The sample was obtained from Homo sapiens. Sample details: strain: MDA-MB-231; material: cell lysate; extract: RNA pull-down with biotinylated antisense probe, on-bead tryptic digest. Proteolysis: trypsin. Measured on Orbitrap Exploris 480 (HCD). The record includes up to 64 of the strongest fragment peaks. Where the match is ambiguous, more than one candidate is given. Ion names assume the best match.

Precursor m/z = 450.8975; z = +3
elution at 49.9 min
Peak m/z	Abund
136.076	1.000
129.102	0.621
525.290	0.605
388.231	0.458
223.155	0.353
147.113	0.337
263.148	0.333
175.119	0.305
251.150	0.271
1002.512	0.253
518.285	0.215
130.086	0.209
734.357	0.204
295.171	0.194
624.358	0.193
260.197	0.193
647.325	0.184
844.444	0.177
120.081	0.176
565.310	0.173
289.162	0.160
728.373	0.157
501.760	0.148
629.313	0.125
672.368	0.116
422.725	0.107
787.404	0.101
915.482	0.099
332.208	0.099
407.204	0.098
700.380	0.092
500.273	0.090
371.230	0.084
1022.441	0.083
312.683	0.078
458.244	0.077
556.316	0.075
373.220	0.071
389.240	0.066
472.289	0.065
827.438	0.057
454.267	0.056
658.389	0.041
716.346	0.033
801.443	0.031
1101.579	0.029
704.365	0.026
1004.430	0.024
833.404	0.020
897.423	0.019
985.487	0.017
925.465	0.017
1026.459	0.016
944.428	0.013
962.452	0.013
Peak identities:
y(1) +K 147.113
y(2) +L 260.197
y(3) +E 389.240
y(4) +E 518.285
y(5) +E 647.325
y(6) +S 734.357
y(7) +Y 897.423
y(8) +E 1026.459
b(4) 454.267
b(6) +YS 704.365
b(7) +E 833.404
b(8) +E 962.452
y(1)-H2O 129.102
y(1)-NH3 130.086
y(3)-H2O 371.230
y(4)-H2O 500.273
y(5)-H2O 629.313
y(6)-H2O 716.346
b(8)-H2O 944.428
immonium Y 136.076
Peptide matches:
1. PKVEYSEEELK, 0.99
Modified residues: none; Theoretical neutral mass: 1349.6715 Da; Error: -0.6 ppm; Intensity explained: 40%; Bond coverage: 8 of 10; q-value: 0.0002; Taxon: Homo sapiens; Order not shown by the fragments: P1-V3